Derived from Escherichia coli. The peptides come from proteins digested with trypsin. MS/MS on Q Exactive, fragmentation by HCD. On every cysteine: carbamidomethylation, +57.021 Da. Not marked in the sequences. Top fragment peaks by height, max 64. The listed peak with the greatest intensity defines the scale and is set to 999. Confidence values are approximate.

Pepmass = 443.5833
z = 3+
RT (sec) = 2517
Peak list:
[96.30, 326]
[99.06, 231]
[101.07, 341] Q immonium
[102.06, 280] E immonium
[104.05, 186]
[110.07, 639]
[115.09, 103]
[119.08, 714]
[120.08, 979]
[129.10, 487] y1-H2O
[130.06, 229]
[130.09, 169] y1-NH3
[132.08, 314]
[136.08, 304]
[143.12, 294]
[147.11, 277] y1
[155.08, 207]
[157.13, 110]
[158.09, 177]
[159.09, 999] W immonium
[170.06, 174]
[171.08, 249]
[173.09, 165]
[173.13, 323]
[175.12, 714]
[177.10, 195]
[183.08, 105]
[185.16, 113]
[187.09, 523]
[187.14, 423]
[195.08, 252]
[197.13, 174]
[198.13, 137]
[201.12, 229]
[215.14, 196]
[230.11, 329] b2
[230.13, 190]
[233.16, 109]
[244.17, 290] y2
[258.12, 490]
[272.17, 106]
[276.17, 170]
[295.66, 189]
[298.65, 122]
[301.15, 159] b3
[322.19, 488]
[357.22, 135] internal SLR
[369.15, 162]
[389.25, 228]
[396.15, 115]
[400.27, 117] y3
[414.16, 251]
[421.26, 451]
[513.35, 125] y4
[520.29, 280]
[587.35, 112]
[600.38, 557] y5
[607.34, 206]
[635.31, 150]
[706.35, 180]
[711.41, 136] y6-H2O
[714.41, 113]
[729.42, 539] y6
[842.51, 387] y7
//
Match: TQAWLESLRPK
Match confidence: high, 99%
Molecular formula: C60H97N17O17
Calculated monoisotopic mass: 1327.7248 Da
Mass error: +2.4 ppm
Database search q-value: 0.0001
Organism: Escherichia coli
Precursor neutral mass: 1327.728 Da
Order not shown by the fragments: T1-Q2